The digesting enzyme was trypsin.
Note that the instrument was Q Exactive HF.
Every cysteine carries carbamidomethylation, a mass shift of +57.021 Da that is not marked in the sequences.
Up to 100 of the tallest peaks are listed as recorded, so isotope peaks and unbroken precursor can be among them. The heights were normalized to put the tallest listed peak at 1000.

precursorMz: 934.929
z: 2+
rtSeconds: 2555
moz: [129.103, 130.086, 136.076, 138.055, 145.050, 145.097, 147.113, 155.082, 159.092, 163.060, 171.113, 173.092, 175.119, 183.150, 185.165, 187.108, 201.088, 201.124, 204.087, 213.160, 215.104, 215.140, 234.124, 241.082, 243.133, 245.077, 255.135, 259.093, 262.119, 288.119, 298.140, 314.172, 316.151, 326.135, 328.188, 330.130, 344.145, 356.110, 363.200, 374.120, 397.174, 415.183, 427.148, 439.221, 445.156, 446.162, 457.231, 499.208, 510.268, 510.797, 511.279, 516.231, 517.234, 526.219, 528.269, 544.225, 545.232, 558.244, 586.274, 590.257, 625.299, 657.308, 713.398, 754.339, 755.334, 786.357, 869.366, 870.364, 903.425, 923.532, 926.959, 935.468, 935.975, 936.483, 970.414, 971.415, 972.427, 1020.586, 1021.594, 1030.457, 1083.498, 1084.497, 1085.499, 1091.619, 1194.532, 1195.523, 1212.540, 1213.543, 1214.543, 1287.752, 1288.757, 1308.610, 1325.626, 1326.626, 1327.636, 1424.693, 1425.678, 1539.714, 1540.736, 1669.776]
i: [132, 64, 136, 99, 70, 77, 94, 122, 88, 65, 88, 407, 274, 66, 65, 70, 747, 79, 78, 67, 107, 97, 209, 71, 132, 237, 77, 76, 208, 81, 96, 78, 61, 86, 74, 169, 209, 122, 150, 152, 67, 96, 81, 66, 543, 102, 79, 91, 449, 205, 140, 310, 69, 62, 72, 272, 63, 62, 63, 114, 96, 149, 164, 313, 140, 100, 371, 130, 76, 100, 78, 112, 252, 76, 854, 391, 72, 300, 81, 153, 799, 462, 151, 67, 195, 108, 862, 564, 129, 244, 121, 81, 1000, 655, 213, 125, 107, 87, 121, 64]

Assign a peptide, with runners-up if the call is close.
AEEDVLELTDEDFSTR
How sure: 99%
Other candidates: none close

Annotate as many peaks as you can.
175.119 y1, 363.200 y3, 510.268 y4, 625.299 y5, 754.339 y6, 869.366 y7, 970.414 y8, 1083.498 y9, 1212.540 y10, 1325.626 y11, 1424.693 y12, 1539.714 y13, 201.088 b2, 330.130 b3, 445.156 b4, 544.225 b5, 657.308 b6, 786.357 b7, 1194.532 y10-H2O, 1308.610 y11-NH3, 427.148 b4-H2O, 526.219 b5-H2O, 173.092 a2, 516.231 a5, 185.165 internal VL-CO, 187.108 internal DV-CO, 213.160 internal VL, 215.104 internal DV, 215.140 internal LT, 241.082 internal EE-H2O, 243.133 internal LE, 245.077 internal ED, 259.093 internal EE, 326.135 internal EDV-H2O, 328.188 internal DVL, 344.145 internal EDV, 356.110 internal EED-H2O, 374.120 internal EED, 457.231 internal EDVL, 446.162 b4 isotope, 517.234 a5 isotope, 545.232 b5 isotope, 870.364 y7 isotope, 971.415 y8 isotope, 1084.497 y9 isotope, 1085.499 y9 2nd isotope, 1213.543 y10 isotope, 1214.543 y10 2nd isotope, 1326.626 y11 isotope, 1327.636 y11 2nd isotope

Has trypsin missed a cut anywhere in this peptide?
None were missed.